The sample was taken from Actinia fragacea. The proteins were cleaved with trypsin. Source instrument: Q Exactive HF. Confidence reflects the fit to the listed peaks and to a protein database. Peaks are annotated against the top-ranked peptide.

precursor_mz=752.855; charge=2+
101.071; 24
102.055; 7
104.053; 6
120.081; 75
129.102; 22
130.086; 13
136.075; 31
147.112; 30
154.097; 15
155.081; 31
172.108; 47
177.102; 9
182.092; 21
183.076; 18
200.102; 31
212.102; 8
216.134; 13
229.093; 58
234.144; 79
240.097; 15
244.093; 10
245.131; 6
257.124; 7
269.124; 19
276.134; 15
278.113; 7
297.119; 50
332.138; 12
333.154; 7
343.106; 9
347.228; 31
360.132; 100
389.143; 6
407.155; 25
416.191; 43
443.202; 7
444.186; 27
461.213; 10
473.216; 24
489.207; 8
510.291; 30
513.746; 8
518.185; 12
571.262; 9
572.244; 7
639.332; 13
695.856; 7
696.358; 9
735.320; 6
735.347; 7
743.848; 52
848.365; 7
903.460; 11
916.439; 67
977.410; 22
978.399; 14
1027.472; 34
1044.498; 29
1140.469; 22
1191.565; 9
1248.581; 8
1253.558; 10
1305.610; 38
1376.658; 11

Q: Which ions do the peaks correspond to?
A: a(1) at 101.071 | immonium E at 102.055 | immonium F at 120.081 | y(1)-H2O at 129.102 | y(1)-NH3 at 130.086 | immonium Y at 136.075 | y(1) at 147.112 | a(2) at 172.108 | b(2)-H2O at 182.092 | b(2)-NH3 at 183.076 | b(2) at 200.102 | y(2)-H2O at 216.134 | y(2) at 234.144 | b(3)-NH3 at 240.097 | NE internal at 244.093 | b(3) at 257.124 | FQ internal at 276.134 | YN internal at 278.113 | b(4)-NH3 at 297.119 | GFQ internal at 333.154 | y(3) at 347.228 | YNE-H2O internal at 389.143 | YNE internal at 407.155 | b(5)-H2O at 443.202 | b(5)-NH3 at 444.186 | b(5) at 461.213 | y(4) at 510.291 | y(8)-H2O^2 at 513.746 | b(6)-H2O at 571.262 | b(6)-NH3 at 572.244 | y(5) at 639.332 | prec-H2O^2 at 743.848 | b(8)-H2O at 848.365 | y(7) at 916.439 | b(9)-H2O at 977.410 | b(9)-NH3 at 978.399 | y(8)-NH3 at 1027.472 | y(8) at 1044.498 | b(10)-H2O at 1140.469 | y(9) at 1191.565 | y(10) at 1248.581 | b(11)-H2O at 1253.558 | y(11) at 1305.610

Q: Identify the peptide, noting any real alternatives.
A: QAGGFQYNEYLSK
P(correct): 99%
Alternatives: nothing close

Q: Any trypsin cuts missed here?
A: Zero missed sites.

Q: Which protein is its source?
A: Surfeit locus protein 4 homolog (LOC116296480, A0A6P8HYG9, Actinia tenebrosa), residues 4 to 16.